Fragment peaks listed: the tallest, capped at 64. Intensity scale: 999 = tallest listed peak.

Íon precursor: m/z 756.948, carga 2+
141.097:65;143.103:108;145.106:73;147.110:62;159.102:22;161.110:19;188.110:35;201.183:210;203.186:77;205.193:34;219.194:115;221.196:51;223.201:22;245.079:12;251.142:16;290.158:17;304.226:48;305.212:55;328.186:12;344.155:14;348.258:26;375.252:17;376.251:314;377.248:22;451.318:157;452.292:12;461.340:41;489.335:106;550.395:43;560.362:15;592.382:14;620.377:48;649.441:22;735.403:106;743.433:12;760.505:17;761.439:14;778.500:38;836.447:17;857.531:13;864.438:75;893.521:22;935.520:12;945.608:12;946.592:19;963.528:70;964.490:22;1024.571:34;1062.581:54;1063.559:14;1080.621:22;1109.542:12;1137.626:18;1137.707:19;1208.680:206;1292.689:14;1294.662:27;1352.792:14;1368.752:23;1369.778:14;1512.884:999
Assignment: [iTRAQ8plex]-ALMDEVVK[iTRAQ8plex], probability 0.99
PTMs: an iTRAQ 8-plex tag on the N-terminus and an iTRAQ 8-plex tag on K8
Calculated mass: 1511.8843 Da
Matched intensity: 32%
Protein match: Phosphoglycerate kinase 1 (PGK1, P00558)
Organism: Homo sapiens
Stretches of unproven order: none
Annotated peaks:
141.097:65 [?];143.103:108 [?];145.106:73 [?];147.110:62 [?];159.102:22 [?];161.110:19 [?];188.110:35 [?];201.183:210 [?];203.186:77 [?];205.193:34 [?];219.194:115 [?];221.196:51 [?];223.201:22 [?];245.079:12 [?];251.142:16 [?];290.158:17 [?];304.226:48 [?];305.212:55 [whole tag];328.186:12 [internal-EVV];344.155:14 [?];348.258:26 [a1];375.252:17 [?];376.251:314 [b1];377.248:22 [?];451.318:157 [y1];452.292:12 [?];461.340:41 [a2];489.335:106 [b2];550.395:43 [y2];560.362:15 [?];592.382:14 [a3];620.377:48 [b3];649.441:22 [?];735.403:106 [b4];743.433:12 [?];760.505:17 [?];761.439:14 [?];778.500:38 [y4];836.447:17 [a5];857.531:13 [?];864.438:75 [b5];893.521:22 [y5];935.520:12 [a6];945.608:12 [?];946.592:19 [?];963.528:70 [b6];964.490:22 [?];1024.571:34 [y6];1062.581:54 [b7];1063.559:14 [?];1080.621:22 [?];1109.542:12 [?];1137.626:18 [?];1137.707:19 [?];1208.680:206 [?];1292.689:14 [?];1294.662:27 [?];1352.792:14 [?];1368.752:23 [?];1369.778:14 [?];1512.884:999 [?]

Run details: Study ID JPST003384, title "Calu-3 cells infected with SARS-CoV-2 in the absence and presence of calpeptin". The sample is from Homo sapiens. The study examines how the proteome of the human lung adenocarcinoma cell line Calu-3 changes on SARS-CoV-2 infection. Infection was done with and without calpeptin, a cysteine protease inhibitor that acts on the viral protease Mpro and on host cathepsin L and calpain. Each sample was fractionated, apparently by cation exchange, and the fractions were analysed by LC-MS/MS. Recorded for this sample: strain: Calu-3; material: cells. Protein digestion was performed with trypsin. Spectrometer: TripleTOF 5600.